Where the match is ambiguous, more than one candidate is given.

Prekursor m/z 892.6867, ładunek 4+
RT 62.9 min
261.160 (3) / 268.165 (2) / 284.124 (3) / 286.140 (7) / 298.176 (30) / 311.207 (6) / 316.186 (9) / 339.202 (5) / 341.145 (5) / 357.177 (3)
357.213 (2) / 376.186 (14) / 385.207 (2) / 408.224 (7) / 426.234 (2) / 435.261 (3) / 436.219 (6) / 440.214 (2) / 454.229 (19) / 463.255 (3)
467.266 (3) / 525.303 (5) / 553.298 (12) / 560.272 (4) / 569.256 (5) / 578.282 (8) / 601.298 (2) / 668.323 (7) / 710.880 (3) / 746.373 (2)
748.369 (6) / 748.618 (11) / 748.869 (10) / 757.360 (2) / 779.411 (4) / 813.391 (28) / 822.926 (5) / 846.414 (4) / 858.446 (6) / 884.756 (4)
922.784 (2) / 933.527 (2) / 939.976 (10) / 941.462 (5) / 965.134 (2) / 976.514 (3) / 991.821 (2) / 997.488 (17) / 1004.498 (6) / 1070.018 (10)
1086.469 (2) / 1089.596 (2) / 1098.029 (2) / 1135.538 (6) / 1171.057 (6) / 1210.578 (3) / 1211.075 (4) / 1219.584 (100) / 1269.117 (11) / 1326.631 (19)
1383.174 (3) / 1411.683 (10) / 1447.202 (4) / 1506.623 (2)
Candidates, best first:
1. TTLFDPAGLDVPAMMEYASHSGTIEGFRGEVLR: 99%
Mass error: +0.1 ppm
Matched intensity: 83%
Bonds covered: 20 of 32
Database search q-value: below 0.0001
Taxon: Cupriavidus necator
Measured neutral mass: 3566.718 Da
Interpreted peaks: [(1219.584, "y22^2"), (298.176, "b3-H2O"), (813.391, "y22^3"), (1326.631, "y24^2"), (454.229, "internal PAGLD"), (997.488, "y28^3"), (376.186, "internal LFD"), (553.298, "internal PAGLDV"), (1269.117, "y23^2"), (1070.018, "y19^2"), (1411.683, "y26^2"), (939.976, "y17^2"), (316.186, "b3"), (578.282, "b5"), (286.140, "internal GLD"), (1004.498, "y18^2"), (858.446, "y16^2"), (1171.057, "y21^2"), (1135.538, "y20^2"), (822.926, "y15^2"), (339.202, "internal PAGL"), (941.462, "y26^3"), (341.145, "internal DPAG"), (1211.075, "y22-NH3^2"), (1447.202, "y27^2"), (884.756, "y24^3"), (846.414, "y23^3"), (779.411, "y14^2"), (560.272, "b5-H2O"), (284.124, "internal DPA"), (710.880, "y13^2"), (261.160, "internal LF"), (463.255, "b4"), (1383.174, "y25^2"), (435.261, "a4"), (467.266, "y8^2"), (357.177, "internal AGLD"), (1210.578, "y22-H2O^2"), (385.207, "internal GLDV"), (426.234, "y11^3"), (746.373, "b7"), (933.527, "y8"), (268.165, "internal VPA"), (757.360, "y20^3"), (965.134, "y27^3")]

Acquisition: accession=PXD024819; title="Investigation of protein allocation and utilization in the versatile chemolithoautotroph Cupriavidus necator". Sample: Cupriavidus necator H16. Experimental condition: strain: H16 (DSM 428); genome: GCA_000009285.2; material: whole cells; setting: chemostat steady state; medium: minimal medium, ammonium limitation (fructose carbon source); dilution rate: 0.20 per hour. Enzyme used for proteolysis: trypsin. MS/MS on Q Exactive HF, fragmentation by HCD.